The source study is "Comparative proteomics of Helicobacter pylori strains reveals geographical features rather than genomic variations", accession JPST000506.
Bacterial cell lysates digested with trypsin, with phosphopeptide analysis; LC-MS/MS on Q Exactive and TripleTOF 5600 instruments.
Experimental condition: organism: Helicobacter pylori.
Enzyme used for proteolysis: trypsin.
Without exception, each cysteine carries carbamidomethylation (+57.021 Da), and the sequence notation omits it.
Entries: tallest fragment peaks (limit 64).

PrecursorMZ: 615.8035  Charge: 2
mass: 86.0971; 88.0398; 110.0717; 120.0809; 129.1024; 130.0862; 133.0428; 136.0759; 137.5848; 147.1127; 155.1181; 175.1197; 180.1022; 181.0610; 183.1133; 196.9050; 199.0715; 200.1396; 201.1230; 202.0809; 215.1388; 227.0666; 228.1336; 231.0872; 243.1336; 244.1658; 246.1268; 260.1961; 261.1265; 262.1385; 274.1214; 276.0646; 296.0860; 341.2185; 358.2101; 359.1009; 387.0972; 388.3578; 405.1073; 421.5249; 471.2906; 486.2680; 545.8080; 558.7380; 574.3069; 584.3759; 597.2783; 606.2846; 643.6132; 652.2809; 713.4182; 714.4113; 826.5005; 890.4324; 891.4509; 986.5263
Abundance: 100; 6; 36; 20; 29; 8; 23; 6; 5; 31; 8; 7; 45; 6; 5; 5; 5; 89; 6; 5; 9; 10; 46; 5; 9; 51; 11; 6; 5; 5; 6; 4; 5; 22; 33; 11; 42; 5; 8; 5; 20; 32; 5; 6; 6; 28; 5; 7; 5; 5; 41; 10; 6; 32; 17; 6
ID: EDCLEIINPK, 99%
Modifications: only the fixed ones
Chemical formula: C52H87N13O19S
Intensity explained: 48%
Cleavages seen: 8 of 9
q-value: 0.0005
Explained peaks: L/I immonium (86.10) | D immonium (88.04) | y1-18 (129.10) | y1-17 (130.09) | C(cam) immonium (133.04) | y1 (147.11) | b2-18 (227.07) | y2 (244.17) | IIN internal (341.22) | y3 (358.21) | b3-18 (387.10) | b3 (405.11) | y4 (471.29) | y5 (584.38) | y6 (713.42) | y7 (826.50) | y8 (986.53)